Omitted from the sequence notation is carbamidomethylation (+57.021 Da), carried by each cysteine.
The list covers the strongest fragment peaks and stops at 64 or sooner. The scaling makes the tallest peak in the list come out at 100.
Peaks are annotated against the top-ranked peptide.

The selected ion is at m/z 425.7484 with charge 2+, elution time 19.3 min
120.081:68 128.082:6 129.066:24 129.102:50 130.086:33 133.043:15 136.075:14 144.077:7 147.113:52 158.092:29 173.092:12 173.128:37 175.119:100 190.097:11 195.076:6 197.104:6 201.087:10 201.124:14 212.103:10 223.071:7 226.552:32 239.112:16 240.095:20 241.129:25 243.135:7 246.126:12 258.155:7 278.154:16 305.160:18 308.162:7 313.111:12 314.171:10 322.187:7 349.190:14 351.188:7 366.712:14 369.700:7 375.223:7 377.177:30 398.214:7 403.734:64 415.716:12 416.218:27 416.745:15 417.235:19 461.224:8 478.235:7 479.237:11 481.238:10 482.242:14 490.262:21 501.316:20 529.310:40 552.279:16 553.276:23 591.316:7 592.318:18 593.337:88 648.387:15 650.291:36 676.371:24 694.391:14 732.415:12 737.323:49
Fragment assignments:
175.119 → y(1) +R
322.187 → y(2) +F
593.337 → y(5) +GTI
375.223 → y(6)^2 +R
258.155 → b(2) +TR
416.218 → b(4) +GT
529.310 → b(5) +I
676.371 → b(6) +F
158.092 → y(1)-NH3
305.160 → y(2)-NH3
732.415 → y(6)-NH3
366.712 → y(6)-NH3^2
241.129 → b(2)-NH3
398.214 → b(4)-H2O
501.316 → a(5)
416.745 → precursor-H2O^2
417.235 → precursor-NH3^2
120.081 → imm. F
Matches: {"TRGTIFR": "almost certain, 98%"}
PTMs: none
Theoretical neutral mass: 849.4821 Da
Mass error: +0.2 ppm
Share of listed intensity explained: 39%
Bond coverage: 5 of 6
Observed mass: 849.482 Da
Order not shown by the fragments: G3-T4

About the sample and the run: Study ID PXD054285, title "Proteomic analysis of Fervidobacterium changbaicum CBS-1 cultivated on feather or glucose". The biological material was derived from Fervidobacterium changbaicum. Conditions of this sample: strain: CBS-1; genome: CP026721. The digesting enzyme was trypsin. Acquisition was done on Orbitrap Exploris 480.